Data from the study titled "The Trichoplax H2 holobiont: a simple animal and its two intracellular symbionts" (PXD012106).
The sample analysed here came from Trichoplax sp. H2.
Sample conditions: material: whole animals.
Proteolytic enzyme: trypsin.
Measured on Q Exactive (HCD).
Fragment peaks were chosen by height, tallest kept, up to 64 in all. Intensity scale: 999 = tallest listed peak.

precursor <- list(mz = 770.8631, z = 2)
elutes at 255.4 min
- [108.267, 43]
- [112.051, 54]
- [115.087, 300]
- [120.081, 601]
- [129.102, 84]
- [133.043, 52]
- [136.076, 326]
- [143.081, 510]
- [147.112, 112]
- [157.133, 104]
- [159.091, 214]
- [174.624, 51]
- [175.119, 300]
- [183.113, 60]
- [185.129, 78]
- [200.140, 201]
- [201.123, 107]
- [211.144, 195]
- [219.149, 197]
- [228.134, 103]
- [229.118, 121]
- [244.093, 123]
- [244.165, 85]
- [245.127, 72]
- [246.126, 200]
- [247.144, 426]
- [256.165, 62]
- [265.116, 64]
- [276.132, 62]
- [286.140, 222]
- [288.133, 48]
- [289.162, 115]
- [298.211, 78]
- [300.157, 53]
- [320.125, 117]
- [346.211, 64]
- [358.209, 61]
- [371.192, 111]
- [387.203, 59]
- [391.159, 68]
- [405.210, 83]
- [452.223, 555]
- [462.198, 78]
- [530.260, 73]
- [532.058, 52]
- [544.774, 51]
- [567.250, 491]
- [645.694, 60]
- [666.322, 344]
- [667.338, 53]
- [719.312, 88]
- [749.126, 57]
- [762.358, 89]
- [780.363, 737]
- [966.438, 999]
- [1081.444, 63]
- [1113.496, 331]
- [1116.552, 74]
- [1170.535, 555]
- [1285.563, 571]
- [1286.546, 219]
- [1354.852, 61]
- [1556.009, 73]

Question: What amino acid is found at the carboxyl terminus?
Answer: Arginine, i.e. R.

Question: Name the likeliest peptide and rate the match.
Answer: AALDGFWNVDYNR
Estimated probability: 99%

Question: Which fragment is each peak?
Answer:
- 966.44: y7
- 780.36: y6
- 120.08: immonium F
- 1285.56: y10
- 452.22: y3
- 1170.54: y9
- 143.08: b2
- 567.25: y4
- 666.32: y5
- 136.08: immonium Y
- 175.12: y1
- 115.09: a2
- 286.14: internal LDG
- 159.09: immonium W
- 229.12: internal LD
- 320.13: internal DGF
- 289.16: y2
- 371.19: b4
- 201.12: internal LD-CO
- 157.13: internal AL-CO
- 185.13: internal AL
- 256.17: b3
- 300.16: internal ALD

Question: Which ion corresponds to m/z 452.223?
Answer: It is y3 at m/z 452.223: the last 3 residues (YNR), charge 1+.

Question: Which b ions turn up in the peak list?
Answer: b2, b3 and b4.